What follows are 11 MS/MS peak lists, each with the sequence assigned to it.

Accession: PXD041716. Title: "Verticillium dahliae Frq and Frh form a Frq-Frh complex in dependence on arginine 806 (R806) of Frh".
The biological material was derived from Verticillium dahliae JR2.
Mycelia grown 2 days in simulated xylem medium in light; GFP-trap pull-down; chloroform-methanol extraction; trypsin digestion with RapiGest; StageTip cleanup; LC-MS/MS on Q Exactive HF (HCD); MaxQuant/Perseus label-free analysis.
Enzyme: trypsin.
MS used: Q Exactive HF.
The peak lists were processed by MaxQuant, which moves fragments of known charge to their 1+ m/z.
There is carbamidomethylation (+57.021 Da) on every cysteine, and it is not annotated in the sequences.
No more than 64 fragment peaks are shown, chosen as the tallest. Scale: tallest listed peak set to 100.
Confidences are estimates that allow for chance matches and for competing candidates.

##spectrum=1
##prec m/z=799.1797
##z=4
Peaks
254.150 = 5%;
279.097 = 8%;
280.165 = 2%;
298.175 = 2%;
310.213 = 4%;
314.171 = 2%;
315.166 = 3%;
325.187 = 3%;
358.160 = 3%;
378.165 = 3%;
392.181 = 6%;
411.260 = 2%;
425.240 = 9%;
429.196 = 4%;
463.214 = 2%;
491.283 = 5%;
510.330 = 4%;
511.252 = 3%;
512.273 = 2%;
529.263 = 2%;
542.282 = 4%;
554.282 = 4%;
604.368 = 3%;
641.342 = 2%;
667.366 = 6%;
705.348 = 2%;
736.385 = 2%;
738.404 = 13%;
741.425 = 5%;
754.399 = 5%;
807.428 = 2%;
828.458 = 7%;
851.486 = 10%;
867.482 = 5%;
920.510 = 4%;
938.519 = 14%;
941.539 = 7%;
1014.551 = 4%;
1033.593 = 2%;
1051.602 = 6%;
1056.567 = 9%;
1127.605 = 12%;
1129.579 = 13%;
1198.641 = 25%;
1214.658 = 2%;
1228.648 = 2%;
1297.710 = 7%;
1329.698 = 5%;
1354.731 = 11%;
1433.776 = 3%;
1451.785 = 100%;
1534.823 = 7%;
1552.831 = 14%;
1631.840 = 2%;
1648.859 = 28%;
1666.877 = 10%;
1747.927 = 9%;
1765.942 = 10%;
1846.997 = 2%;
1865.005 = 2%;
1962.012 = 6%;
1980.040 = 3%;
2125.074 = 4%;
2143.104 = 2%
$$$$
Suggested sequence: LSPLVDELALYDVVNTPGVAADLSHISSVAK
Confidence in the match: almost certain
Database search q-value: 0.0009
Annotation: 491.283 -> y5 | 604.368 -> y6 | 741.425 -> y7 | 828.458 -> y8 | 941.539 -> y9 | 1056.567 -> y10 | 1127.605 -> y11 | 1198.641 -> y12 | 1297.710 -> y13 | 1354.731 -> y14 | 1451.785 -> y15 | 1552.831 -> y16 | 1666.877 -> y17 | 1765.942 -> y18 | 1865.005 -> y19 | 1980.040 -> y20 | 2143.104 -> y21 | 298.175 -> b3 | 411.260 -> b4 | 510.330 -> b5 | 754.399 -> b7 | 867.482 -> b8 | 938.519 -> b9 | 1051.602 -> b10 | 1214.658 -> b11 | 1329.698 -> b12 | 1433.776 -> y15-H2O | 1534.823 -> y16-H2O | 1648.859 -> y17-H2O | 1747.927 -> y18-H2O | 1846.997 -> y19-H2O | 1962.012 -> y20-H2O | 2125.074 -> y21-H2O | 280.165 -> b3-H2O | 736.385 -> b7-H2O | 920.510 -> b9-H2O | 1033.593 -> b10-H2O | 254.150 -> internal PGV | 279.097 -> internal YD | 310.213 -> internal PLV | 314.171 -> internal ELA | 315.166 -> internal VNT | 325.187 -> internal PGVA | 358.160 -> internal DEL | 378.165 -> internal YDV | 392.181 -> internal LYD | 425.240 -> internal PLVD | 429.196 -> internal DELA | 511.252 -> internal PGVAAD | 554.282 -> internal PLVDE | 667.366 -> internal PLVDEL

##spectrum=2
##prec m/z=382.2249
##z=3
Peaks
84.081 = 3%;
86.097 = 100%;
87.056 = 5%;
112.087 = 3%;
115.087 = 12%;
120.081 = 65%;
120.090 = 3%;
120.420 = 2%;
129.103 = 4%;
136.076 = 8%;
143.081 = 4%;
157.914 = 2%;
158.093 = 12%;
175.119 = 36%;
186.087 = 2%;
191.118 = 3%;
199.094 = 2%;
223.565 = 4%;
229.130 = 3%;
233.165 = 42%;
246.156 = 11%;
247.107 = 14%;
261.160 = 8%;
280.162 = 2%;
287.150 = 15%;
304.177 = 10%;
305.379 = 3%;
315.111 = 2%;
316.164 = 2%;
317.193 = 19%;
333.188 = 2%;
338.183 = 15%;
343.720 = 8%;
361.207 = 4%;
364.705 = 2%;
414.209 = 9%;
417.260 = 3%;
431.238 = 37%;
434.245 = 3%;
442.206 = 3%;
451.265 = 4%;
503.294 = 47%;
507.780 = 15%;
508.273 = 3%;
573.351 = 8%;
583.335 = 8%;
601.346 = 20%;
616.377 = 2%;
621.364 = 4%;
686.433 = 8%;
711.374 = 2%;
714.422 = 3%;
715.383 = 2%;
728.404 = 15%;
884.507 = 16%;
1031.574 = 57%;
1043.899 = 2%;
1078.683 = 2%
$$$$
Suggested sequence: LFRPSLNAAR
Confidence in the match: almost certain
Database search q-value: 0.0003
Annotation: 175.119 -> y1 | 246.156 -> y2 | 317.193 -> y3 | 431.238 -> y4 | 728.404 -> y7 | 364.705 -> y7²⁺ | 884.507 -> y8 | 1031.574 -> y9 | 261.160 -> b2 | 417.260 -> b3 | 601.346 -> b5 | 158.093 -> y1-NH3 | 229.130 -> y2-NH3 | 414.209 -> y4-NH3 | 711.374 -> y7-NH3 | 434.245 -> y8-NH3²⁺ | 507.780 -> y9-NH3²⁺ | 583.335 -> b5-H2O | 233.165 -> a2 | 573.351 -> a5 | 115.087 -> internal AA-CO | 143.081 -> internal AA | 186.087 -> internal NA | 304.177 -> internal FR | 86.097 -> imm L/I | 87.056 -> imm N | 112.087 -> imm R-NH3 | 120.081 -> imm F

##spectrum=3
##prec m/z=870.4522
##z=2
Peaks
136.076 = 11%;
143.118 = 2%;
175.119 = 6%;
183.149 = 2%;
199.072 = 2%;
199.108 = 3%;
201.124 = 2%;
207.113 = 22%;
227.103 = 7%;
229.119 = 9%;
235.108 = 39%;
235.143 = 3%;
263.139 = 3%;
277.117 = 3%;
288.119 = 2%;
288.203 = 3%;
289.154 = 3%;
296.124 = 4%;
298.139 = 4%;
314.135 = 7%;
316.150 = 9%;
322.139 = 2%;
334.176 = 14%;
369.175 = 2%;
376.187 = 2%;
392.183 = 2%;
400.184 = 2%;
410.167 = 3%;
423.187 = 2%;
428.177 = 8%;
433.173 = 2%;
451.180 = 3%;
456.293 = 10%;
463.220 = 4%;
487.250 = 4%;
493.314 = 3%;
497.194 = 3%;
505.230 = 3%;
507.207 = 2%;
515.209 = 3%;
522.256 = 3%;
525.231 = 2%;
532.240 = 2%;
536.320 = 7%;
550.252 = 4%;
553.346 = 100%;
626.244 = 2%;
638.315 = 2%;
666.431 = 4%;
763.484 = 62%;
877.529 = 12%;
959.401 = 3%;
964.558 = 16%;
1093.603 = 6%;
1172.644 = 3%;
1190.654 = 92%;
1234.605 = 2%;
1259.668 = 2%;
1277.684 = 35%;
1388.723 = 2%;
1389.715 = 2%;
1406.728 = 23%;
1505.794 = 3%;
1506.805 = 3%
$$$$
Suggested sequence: AYVESPESNPLPPALR
Confidence in the match: almost certain
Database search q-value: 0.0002
Annotation: 175.119 -> y1 | 288.203 -> y2 | 456.293 -> y4 | 553.346 -> y5 | 666.431 -> y6 | 763.484 -> y7 | 877.529 -> y8 | 964.558 -> y9 | 1093.603 -> y10 | 1190.654 -> y11 | 1277.684 -> y12 | 1406.728 -> y13 | 1505.794 -> y14 | 235.108 -> b2 | 334.176 -> b3 | 463.220 -> b4 | 550.252 -> b5 | 536.320 -> y5-NH3 | 1172.644 -> y11-H2O | 1259.668 -> y12-H2O | 1388.723 -> y13-H2O | 1389.715 -> y13-NH3 | 532.240 -> b5-H2O | 207.113 -> a2 | 522.256 -> a5 | 199.108 -> internal PE-CO | 201.124 -> internal VE-CO | 227.103 -> internal PE | 229.119 -> internal VE | 235.143 -> internal YV-CO | 263.139 -> internal YV | 296.124 -> internal ESP-H2O | 298.139 -> internal VES-H2O | 314.135 -> internal ESP | 316.150 -> internal VES | 392.183 -> internal YVE | 428.177 -> internal PESN | 525.231 -> internal PESNP | 638.315 -> internal PESNPL | 136.076 -> imm Y | 1506.805 -> y14+i

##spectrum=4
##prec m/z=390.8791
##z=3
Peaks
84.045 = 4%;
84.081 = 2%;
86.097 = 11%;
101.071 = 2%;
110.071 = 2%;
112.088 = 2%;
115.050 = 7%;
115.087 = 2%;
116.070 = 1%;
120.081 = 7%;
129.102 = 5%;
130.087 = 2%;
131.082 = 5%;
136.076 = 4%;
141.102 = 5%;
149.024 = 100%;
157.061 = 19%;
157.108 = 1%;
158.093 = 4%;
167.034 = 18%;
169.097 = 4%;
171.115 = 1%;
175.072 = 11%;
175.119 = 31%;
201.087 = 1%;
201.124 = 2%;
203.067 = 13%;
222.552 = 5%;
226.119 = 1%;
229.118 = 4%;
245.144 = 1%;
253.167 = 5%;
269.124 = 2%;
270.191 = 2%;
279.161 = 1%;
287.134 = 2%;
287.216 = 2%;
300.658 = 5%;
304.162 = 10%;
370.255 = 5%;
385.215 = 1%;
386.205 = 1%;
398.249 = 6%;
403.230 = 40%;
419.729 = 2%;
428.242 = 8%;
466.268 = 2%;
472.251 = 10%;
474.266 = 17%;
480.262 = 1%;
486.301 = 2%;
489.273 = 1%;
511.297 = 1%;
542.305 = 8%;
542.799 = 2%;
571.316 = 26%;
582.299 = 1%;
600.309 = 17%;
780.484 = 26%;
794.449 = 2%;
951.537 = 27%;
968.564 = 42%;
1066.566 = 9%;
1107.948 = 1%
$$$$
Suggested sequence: SDLRQPAVER
Confidence in the match: almost certain
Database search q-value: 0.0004; Protein match: Ribosomal eL28/Mak16 domain-containing protein (BJF96_g4611, A0A2J8DQP3); Species: Verticillium dahliae
Annotation: 175.119 -> y1 | 304.162 -> y2 | 403.230 -> y3 | 474.266 -> y4 | 571.316 -> y5 | 428.242 -> y7²⁺ | 968.564 -> y8 | 203.067 -> b2 | 472.251 -> b4 | 600.309 -> b5 | 300.658 -> b5²⁺ | 157.108 -> y1-H2O | 158.093 -> y1-NH3 | 287.134 -> y2-NH3 | 385.215 -> y3-H2O | 386.205 -> y3-NH3 | 419.729 -> y7-NH3²⁺ | 951.537 -> y8-NH3 | 1066.566 -> y9-NH3 | 582.299 -> b5-H2O | 175.072 -> a2 | 141.102 -> internal PA-CO | 169.097 -> internal PA | 201.124 -> internal DL-CO | 226.119 -> internal QP | 229.118 -> internal DL | 270.191 -> internal LR | 398.249 -> internal LRQ | 84.045 -> imm E-H2O | 86.097 -> imm L/I | 101.071 -> imm Q | 112.088 -> imm R-NH3

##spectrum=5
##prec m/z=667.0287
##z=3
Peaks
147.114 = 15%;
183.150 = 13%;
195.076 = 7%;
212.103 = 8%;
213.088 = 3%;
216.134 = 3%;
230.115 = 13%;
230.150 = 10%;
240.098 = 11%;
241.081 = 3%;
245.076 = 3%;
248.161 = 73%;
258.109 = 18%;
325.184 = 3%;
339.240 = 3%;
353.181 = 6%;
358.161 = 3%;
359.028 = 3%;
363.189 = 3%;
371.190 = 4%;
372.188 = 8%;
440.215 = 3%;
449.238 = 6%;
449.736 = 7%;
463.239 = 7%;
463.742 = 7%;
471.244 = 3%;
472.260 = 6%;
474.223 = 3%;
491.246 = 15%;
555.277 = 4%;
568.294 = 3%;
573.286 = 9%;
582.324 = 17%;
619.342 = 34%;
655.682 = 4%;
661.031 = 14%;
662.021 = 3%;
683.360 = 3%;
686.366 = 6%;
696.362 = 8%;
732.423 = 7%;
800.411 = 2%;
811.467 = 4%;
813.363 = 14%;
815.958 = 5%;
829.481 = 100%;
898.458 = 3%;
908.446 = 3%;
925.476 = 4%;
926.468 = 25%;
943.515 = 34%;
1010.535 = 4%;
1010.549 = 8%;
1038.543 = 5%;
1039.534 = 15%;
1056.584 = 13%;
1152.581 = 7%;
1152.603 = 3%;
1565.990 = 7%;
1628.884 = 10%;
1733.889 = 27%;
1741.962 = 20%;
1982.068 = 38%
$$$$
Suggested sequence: QEISKDELLNPIKQDTK
Confidence in the match: almost certain
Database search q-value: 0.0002; Protein match: Inorganic pyrophosphatase (BJF96_g1998, A0A2J8CCJ2); Species: Verticillium dahliae
Annotation: 147.114 -> y1 | 248.161 -> y2 | 363.189 -> y3 | 491.246 -> y4 | 619.342 -> y5 | 732.423 -> y6 | 829.481 -> y7 | 943.515 -> y8 | 472.260 -> y8²⁺ | 1056.584 -> y9 | 1628.884 -> y14 | 1741.962 -> y15 | 258.109 -> b2 | 371.190 -> b3 | 230.150 -> y2-H2O | 474.223 -> y4-NH3 | 811.467 -> y7-H2O | 463.742 -> y8-NH3²⁺ | 240.098 -> b2-H2O | 241.081 -> b2-NH3 | 353.181 -> b3-H2O | 440.215 -> b4-H2O | 813.363 -> b7-NH3 | 925.476 -> b8-H2O | 463.239 -> b8-H2O²⁺ | 1038.543 -> b9-H2O | 1039.534 -> b9-NH3 | 1152.581 -> b10-H2O | 1733.889 -> b15-H2O | 230.115 -> a2 | 661.031 -> parent-H2O³⁺ | 212.103 -> internal NP | 216.134 -> internal SK | 245.076 -> internal DE | 325.184 -> internal LNP | 339.240 -> internal PIK | 358.161 -> internal DEL | 372.188 -> internal KQD | 471.244 -> internal DELL | 582.324 -> internal PIKQD

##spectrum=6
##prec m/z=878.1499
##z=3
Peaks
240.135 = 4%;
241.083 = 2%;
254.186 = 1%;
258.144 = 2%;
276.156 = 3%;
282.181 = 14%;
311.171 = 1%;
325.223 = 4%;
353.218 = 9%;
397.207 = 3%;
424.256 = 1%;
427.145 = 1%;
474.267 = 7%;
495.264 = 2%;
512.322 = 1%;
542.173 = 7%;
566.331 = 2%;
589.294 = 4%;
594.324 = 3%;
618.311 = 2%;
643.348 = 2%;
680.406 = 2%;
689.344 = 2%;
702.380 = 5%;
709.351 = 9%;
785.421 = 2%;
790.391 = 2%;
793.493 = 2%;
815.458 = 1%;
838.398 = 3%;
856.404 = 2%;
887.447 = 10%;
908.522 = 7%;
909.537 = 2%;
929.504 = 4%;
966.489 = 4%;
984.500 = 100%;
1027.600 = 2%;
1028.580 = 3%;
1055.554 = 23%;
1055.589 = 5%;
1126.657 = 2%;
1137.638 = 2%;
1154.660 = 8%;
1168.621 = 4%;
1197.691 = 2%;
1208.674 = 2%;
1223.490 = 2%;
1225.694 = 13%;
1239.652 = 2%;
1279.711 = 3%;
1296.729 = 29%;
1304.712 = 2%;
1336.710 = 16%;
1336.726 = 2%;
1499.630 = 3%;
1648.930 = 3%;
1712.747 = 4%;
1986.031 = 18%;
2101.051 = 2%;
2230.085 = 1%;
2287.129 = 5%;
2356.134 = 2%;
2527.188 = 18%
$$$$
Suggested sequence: KLVGNPALDFVAAPALAPPTAQVDEK
Confidence in the match: almost certain
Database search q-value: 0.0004
Annotation: 276.156 -> y2 | 618.311 -> y5 | 689.344 -> y6 | 790.391 -> y7 | 887.447 -> y8 | 984.500 -> y9 | 1168.621 -> y11 | 1239.652 -> y12 | 1336.710 -> y13 | 512.322 -> b5 | 680.406 -> b7 | 793.493 -> b8 | 908.522 -> b9 | 1055.589 -> b10 | 1154.660 -> b11 | 1225.694 -> b12 | 1296.729 -> b13 | 1648.930 -> b17 | 258.144 -> y2-H2O | 966.489 -> y9-H2O | 1137.638 -> b11-NH3 | 1208.674 -> b12-NH3 | 1279.711 -> b13-NH3 | 1027.600 -> a10 | 1126.657 -> a11 | 240.135 -> internal AAP | 282.181 -> internal PAL | 311.171 -> internal AAPA | 353.218 -> internal APAL | 397.207 -> internal PALD | 594.324 -> internal PPTAQV | 643.348 -> internal PALDFV

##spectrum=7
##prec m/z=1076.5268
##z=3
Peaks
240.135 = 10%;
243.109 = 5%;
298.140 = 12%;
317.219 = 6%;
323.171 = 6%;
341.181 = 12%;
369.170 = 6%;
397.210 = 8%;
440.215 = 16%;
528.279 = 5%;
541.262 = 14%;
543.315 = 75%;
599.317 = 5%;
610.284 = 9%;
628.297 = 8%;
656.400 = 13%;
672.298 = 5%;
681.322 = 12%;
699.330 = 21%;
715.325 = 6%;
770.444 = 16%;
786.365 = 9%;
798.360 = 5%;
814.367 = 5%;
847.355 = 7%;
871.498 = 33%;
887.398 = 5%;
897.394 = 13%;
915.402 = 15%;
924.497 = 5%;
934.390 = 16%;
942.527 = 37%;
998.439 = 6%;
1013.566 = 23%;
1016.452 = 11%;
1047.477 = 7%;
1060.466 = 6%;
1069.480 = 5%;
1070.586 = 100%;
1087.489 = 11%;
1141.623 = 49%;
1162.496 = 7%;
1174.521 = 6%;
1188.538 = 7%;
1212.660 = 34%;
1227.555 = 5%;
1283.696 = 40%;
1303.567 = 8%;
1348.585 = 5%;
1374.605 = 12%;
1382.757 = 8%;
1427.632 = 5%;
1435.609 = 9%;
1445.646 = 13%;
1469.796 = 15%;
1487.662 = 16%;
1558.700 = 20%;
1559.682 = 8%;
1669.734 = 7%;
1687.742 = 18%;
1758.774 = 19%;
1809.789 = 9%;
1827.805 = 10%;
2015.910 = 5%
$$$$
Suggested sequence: AEPAATSASETATDAANQASVAAAGAATNLPEAVK
Confidence in the match: almost certain
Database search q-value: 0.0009
Annotation: 317.219 -> y3 | 543.315 -> y5 | 656.400 -> y6 | 770.444 -> y7 | 871.498 -> y8 | 942.527 -> y9 | 1013.566 -> y10 | 1070.586 -> y11 | 1141.623 -> y12 | 1212.660 -> y13 | 1283.696 -> y14 | 1382.757 -> y15 | 1469.796 -> y16 | 298.140 -> b3 | 440.215 -> b5 | 541.262 -> b6 | 628.297 -> b7 | 699.330 -> b8 | 786.365 -> b9 | 915.402 -> b10 | 1016.452 -> b11 | 1087.489 -> b12 | 1188.538 -> b13 | 1303.567 -> b14 | 1374.605 -> b15 | 1445.646 -> b16 | 1559.682 -> b17 | 1687.742 -> b18 | 1758.774 -> b19 | 2015.910 -> b22 | 610.284 -> b7-H2O | 681.322 -> b8-H2O | 897.394 -> b10-H2O | 998.439 -> b11-H2O | 1069.480 -> b12-H2O | 1427.632 -> b16-H2O | 1669.734 -> b18-H2O | 1827.805 -> b20-H2O | 240.135 -> internal PAA | 243.109 -> internal NQ | 341.181 -> internal PAAT | 397.210 -> internal PEAV

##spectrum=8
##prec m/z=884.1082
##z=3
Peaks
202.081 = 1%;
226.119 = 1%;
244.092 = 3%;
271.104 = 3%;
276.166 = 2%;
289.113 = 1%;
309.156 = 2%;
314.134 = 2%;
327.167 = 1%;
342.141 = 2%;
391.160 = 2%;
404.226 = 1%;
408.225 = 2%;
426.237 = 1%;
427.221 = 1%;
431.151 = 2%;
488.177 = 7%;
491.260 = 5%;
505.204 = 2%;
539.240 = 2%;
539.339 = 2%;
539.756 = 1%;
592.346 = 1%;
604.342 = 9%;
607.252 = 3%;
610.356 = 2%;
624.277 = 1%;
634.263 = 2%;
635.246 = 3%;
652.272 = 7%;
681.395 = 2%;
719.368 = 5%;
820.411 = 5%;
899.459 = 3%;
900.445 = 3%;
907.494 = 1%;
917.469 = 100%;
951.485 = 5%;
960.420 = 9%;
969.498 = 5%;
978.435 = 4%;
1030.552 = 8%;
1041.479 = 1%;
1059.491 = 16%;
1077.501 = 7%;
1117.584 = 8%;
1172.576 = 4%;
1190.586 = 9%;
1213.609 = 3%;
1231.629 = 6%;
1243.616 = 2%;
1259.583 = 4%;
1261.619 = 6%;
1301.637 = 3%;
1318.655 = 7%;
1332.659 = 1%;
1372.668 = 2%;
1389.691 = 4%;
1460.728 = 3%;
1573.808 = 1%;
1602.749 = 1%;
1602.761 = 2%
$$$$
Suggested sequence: QDFGGFPAGTVLAASNSIPTDLSQTR
Confidence in the match: almost certain
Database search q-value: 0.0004
Annotation: 276.166 -> y2 | 404.226 -> y3 | 491.260 -> y4 | 604.342 -> y5 | 719.368 -> y6 | 820.411 -> y7 | 917.469 -> y8 | 1030.552 -> y9 | 1117.584 -> y10 | 1231.629 -> y11 | 1318.655 -> y12 | 1389.691 -> y13 | 1460.728 -> y14 | 1573.808 -> y15 | 244.092 -> b2 | 391.160 -> b3 | 505.204 -> b5 | 652.272 -> b6 | 978.435 -> b10 | 1077.501 -> b11 | 1190.586 -> b12 | 1261.619 -> b13 | 1332.659 -> b14 | 899.459 -> y8-H2O | 900.445 -> y8-NH3 | 1213.609 -> y11-H2O | 1301.637 -> y12-NH3 | 1372.668 -> y13-NH3 | 431.151 -> b4-NH3 | 488.177 -> b5-NH3 | 634.263 -> b6-H2O | 635.246 -> b6-NH3 | 960.420 -> b10-H2O | 1059.491 -> b11-H2O | 1172.576 -> b12-H2O | 1243.616 -> b13-H2O | 1602.761 -> b17-H2O | 624.277 -> a6 | 202.081 -> internal SN | 226.119 -> internal PAG | 271.104 -> internal SNS-H2O | 289.113 -> internal SNS | 314.134 -> internal PTD | 327.167 -> internal PAGT | 426.237 -> internal PAGTV | 427.221 -> internal IPTD

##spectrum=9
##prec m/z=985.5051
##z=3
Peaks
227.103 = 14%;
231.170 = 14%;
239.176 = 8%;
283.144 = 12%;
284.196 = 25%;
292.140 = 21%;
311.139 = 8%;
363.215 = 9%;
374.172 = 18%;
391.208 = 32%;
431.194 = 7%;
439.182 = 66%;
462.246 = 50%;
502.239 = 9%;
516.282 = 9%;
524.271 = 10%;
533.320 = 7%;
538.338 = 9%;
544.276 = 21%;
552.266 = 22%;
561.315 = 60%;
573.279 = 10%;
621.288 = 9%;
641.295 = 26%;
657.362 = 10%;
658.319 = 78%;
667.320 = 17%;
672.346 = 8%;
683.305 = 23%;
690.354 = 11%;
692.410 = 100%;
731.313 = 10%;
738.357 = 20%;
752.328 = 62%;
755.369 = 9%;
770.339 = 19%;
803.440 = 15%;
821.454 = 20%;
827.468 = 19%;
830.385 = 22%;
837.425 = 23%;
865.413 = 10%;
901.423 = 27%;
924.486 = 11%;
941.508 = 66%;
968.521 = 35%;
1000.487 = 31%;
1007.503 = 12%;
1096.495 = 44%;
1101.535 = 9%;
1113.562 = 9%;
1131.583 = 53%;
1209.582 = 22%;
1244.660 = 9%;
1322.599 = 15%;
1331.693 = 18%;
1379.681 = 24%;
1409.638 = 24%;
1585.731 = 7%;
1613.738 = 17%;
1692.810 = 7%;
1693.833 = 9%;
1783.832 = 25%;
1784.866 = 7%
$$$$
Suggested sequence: ALVPEFGLNPPEDIMSIYFEPGHVAVL
Confidence in the match: almost certain
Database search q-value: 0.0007; Protein match: Stress-response A/B barrel domain-containing protein (BJF96_g3860, A0A2J8EEQ1); Species: Verticillium dahliae
Annotation: 231.170 -> y2 | 538.338 -> y5 | 692.410 -> y7 | 821.454 -> y8 | 968.521 -> y9 | 1131.583 -> y10 | 1244.660 -> y11 | 1331.693 -> y12 | 1007.503 -> y18²⁺ | 284.196 -> b3 | 657.362 -> b6 | 827.468 -> b8 | 941.508 -> b9 | 1379.681 -> b13 | 803.440 -> y8-H2O | 1113.562 -> y10-H2O | 924.486 -> b9-NH3 | 1693.833 -> b16-NH3 | 292.140 -> internal PGH | 374.172 -> internal PEF | 391.208 -> internal PGHV | 431.194 -> internal PEFG | 439.182 -> internal PPED | 462.246 -> internal PGHVA | 544.276 -> internal PEFGL | 552.266 -> internal PPEDI | 561.315 -> internal PGHVAV | 658.319 -> internal PEFGLN | 683.305 -> internal PPEDIM

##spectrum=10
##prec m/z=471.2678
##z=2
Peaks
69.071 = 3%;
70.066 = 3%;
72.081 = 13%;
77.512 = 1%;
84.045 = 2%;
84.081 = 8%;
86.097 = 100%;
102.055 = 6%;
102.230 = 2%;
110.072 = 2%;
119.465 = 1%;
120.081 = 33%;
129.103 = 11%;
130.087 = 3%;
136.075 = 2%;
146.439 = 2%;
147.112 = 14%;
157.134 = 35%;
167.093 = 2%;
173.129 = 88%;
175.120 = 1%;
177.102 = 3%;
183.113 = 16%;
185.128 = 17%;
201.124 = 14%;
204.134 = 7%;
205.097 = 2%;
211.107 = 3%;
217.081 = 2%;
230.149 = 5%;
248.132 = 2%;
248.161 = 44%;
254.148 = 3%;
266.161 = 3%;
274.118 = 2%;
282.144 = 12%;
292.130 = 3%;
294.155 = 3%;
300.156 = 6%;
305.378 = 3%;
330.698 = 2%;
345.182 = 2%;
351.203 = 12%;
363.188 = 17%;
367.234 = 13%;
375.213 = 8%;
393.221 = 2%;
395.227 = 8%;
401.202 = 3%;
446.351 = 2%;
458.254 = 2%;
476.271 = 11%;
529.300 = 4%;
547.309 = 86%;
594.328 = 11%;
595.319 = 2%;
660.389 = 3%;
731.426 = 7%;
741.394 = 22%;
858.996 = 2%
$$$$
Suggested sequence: (-17.03)-QVAIALDTK
Confidence in the match: almost certain
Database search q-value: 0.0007; Protein match: Pyruvate kinase (BJF96_g1219, A0A2J8CF38); Species: Verticillium dahliae
Annotation: 147.112 -> y1 | 248.161 -> y2 | 363.188 -> y3 | 476.271 -> y4 | 547.309 -> y5 | 660.389 -> y6 | 330.698 -> y6²⁺ | 731.426 -> y7 | 211.107 -> b2 | 282.144 -> b3 | 395.227 -> b4 | 129.103 -> y1-H2O | 130.087 -> y1-NH3 | 230.149 -> y2-H2O | 458.254 -> y4-H2O | 529.300 -> y5-H2O | 84.045 -> a1 | 183.113 -> a2 | 254.148 -> a3 | 367.234 -> a4 | 157.134 -> internal AI-CO | 185.128 -> internal AI | 217.081 -> internal DT | 300.156 -> internal ALD | 401.202 -> internal ALDT | 72.081 -> imm V | 84.081 -> imm K-NH3 | 86.097 -> imm L/I

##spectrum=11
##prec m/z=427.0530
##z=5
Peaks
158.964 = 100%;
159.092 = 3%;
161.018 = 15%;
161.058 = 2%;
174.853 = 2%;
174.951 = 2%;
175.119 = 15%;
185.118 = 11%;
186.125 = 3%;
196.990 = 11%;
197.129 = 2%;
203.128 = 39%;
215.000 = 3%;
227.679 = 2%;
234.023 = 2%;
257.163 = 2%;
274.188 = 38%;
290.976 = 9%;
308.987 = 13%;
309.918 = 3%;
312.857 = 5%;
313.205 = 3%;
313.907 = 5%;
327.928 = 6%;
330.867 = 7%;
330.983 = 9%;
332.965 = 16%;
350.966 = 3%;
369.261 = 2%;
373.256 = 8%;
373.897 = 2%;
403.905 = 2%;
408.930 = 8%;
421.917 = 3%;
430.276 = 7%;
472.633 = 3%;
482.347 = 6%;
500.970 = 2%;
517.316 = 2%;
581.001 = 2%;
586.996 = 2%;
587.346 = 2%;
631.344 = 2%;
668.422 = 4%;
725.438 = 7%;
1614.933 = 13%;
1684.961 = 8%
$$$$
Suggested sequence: IRVIWGKVTRPHGNSGVVR
Confidence in the match: almost certain
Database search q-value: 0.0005
Annotation: 175.119 -> y1 | 274.188 -> y2 | 373.256 -> y3 | 430.276 -> y4 | 517.316 -> y5 | 631.344 -> y6 | 369.261 -> b3 | 482.347 -> b4 | 668.422 -> b5 | 725.438 -> b6 | 500.970 -> b13³⁺ | 1614.933 -> b14 | 586.996 -> b16³⁺ | 257.163 -> y2-NH3 | 1684.961 -> b15-NH3 | 159.092 -> imm W